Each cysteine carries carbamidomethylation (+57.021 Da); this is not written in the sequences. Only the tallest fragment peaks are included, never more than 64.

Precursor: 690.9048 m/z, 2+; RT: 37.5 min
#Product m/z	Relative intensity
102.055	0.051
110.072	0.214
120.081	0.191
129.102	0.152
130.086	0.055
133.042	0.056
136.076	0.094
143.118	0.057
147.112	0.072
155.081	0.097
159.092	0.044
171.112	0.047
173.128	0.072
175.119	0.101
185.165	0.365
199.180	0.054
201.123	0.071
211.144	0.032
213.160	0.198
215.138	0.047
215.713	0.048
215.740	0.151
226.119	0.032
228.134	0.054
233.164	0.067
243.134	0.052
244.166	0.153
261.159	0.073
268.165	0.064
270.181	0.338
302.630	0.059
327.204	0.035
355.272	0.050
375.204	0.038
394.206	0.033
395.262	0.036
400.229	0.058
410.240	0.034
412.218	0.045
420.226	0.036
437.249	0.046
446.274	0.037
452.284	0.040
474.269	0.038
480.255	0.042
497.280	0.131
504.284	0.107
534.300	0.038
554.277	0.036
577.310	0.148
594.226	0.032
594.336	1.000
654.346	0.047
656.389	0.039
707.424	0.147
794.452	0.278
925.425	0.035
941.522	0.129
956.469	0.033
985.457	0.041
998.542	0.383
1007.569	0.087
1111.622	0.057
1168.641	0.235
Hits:
1) IVGLGFSLPPPQR (99%)
Formula: C65H105N17O16; Calculated mass: 1379.7925 Da; Mass error: +1.8 ppm; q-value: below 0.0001; Source protein: arginine--tRNA ligase (EmuJ_000348100, A0A068XVN0); Taxon: Echinococcus multilocularis; Neutral mass: 1379.795 Da; Residues whose order the peaks leave open: I1-V2, P11-Q12
Annotated peaks: y1 (175.119), y3 (400.229), y4 (497.280), y5 (594.336), y6 (707.424), y7 (794.452), y8 (941.522), y9 (998.542), y10 (1111.622), y11 (1168.641), b2 (213.160), b3 (270.181), y4-NH3 (480.255), y5-NH3 (577.310), a2 (185.165), int. GL-CO (143.118), int. GL (171.112), int. SL-CO (173.128), int. SL (201.123), int. LP (211.144), int. PQ (226.119), int. GLG (228.134), int. VGLG (327.204), int. GLGF (375.204), int. PPPQ (420.226), imm F (120.081)

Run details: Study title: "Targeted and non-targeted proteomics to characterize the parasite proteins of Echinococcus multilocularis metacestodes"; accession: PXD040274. Species: Echinococcus multilocularis. Proteolysis: trypsin. Fragmentation method: HCD.